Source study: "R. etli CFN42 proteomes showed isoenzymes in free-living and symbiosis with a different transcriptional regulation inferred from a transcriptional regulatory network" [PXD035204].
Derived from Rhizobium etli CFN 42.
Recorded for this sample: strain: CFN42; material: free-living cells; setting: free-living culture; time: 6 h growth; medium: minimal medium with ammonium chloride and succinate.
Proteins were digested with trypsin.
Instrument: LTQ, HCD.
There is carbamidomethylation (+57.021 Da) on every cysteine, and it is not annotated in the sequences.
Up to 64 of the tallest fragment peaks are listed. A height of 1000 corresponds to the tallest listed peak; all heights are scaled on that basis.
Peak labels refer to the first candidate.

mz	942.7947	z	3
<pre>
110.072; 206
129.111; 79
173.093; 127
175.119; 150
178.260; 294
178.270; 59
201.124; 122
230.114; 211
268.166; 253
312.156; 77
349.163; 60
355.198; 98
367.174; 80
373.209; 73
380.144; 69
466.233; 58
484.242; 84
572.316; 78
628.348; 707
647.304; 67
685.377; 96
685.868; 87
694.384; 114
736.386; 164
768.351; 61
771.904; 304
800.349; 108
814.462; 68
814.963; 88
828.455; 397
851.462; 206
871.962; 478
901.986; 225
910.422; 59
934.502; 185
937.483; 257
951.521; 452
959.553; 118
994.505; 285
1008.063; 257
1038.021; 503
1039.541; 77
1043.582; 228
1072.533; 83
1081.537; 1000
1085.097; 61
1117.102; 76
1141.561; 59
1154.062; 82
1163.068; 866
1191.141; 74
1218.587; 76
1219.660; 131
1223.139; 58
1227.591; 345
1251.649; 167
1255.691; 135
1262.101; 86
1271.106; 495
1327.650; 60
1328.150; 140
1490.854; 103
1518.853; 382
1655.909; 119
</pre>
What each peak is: 175.119 -> y1 | 572.316 -> y5 | 1255.691 -> y12 | 628.348 -> y12++ | 685.868 -> y13++ | 736.386 -> y14++ | 771.904 -> y15++ | 871.962 -> y17++ | 937.483 -> y18++ | 994.505 -> y19++ | 1038.021 -> y20++ | 1081.537 -> y21++ | 1163.068 -> y22++ | 1227.591 -> y23++ | 1271.106 -> y24++ | 1327.650 -> y25++ | 173.093 -> b2 | 373.209 -> b4 | 1072.533 -> y21-H2O++ | 1154.062 -> y22-H2O++ | 1218.587 -> y23-H2O++ | 1262.101 -> y24-H2O++ | 268.166 -> b3-H2O | 355.198 -> b4-H2O | 484.242 -> b5-H2O | 647.304 -> b6-H2O | 201.124 -> LS internal | 230.114 -> QT internal | 380.144 -> SEY internal | 1328.150 -> y25++ 13C
Proposed sequence: ATLSEYSSNMSLATDGGQTAIRPSNVR
Estimated probability: 99%
Mods: none | Intensity explained: 61% | Bond coverage: 15 of 26 | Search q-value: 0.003 | From protein: Ferrodoxin oxidase protein (fixGf, Q2JYE4) | Residues: 332-358 | Protein's organism: Rhizobium etli | Residues the ladder does not order: A1-T2, S11-L12, G16-R22, P23-V26